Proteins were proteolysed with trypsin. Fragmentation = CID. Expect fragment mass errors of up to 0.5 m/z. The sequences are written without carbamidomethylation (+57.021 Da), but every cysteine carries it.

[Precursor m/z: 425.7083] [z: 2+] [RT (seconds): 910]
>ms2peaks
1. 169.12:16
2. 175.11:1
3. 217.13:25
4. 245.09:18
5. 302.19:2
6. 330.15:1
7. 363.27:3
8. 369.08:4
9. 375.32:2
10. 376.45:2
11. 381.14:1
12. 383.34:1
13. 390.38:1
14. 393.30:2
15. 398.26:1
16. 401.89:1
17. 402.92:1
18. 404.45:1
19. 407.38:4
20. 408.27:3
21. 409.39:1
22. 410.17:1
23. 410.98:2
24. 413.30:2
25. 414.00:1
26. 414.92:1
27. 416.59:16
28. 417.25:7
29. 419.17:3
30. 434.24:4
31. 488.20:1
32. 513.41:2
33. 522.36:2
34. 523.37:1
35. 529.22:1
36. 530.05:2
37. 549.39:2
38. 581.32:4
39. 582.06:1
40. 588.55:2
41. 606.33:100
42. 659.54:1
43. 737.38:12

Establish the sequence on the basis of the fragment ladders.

With a charge of 2+, the precursor at m/z 425.7083 amounts to 849.402 Da as a neutral molecule.

y ladder, read from the C-terminal end, beginning with water plus a proton (19.018):
y ion 363.27: +344.25 = an open gap
y ion 434.24: +70.97 = A
y ion 549.39: +115.15 = D
y ion 606.33: +56.94 = G
y ion 737.38: +131.05 = M
Whole peptide (MH+) minus the last y ion: 113.03 = L/I

Combined: LMGDA<344.25>. These steps give only the mass of each gap. L is written for L/I.

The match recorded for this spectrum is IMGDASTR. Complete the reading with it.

Gap 344.25 -> STR (344.181)
The whole peptide comes to 849.401 Da, against 849.402 measured.

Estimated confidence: 99%
Fragment matches: y(6) 606.33, a(2) 217.13, b(2) 245.09, precursor-H2O^2 416.59, y(7) 737.38, y(4) 434.24, y(3) 363.27, y(5) 549.39